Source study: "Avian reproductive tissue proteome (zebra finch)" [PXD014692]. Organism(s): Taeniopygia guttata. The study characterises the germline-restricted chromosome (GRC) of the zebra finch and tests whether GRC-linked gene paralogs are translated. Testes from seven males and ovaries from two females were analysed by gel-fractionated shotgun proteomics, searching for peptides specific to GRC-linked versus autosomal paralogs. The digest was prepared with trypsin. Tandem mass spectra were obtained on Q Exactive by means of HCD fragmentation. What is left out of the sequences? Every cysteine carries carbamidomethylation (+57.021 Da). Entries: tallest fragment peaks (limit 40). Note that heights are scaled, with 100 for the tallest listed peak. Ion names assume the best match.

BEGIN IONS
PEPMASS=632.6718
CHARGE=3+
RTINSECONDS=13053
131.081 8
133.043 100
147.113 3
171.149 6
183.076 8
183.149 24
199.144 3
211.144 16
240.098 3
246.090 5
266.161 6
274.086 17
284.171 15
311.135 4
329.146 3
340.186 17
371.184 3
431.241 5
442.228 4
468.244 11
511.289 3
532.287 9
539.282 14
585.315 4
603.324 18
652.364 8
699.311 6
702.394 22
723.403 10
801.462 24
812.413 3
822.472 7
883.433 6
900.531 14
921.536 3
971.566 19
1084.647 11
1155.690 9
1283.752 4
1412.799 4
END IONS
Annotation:
imm. C(cam)	133.043
y7	801.462
y6	702.394
y9	971.566
y5	603.324
b2	274.086
internal-PLE	340.186
y2	284.171
y8	900.531
internal-PLEQA	539.282
internal-PLEQ	468.244
y10	1084.647
y11	1155.690
y4	532.287
internal-PLEQAL	652.364
y2-H2O	266.161
y3	431.241
a2	246.090
y13	1412.799
internal-EQA-H2O	311.135
y12	1283.752
internal-LEQA	442.228
y5-H2O	585.315
internal-EQA	329.146
y1	147.113
Rank 1: [+42.0106]-ACPLEQALAVVVATFHK, confident
Formula: C86H138N22O24S
Monoisotopic mass: 1894.9975 Da
Error: -2.1 ppm
Backbone bonds with an ion: 14 of 16
Residues the ladder does not order: A1-C2, P3-L4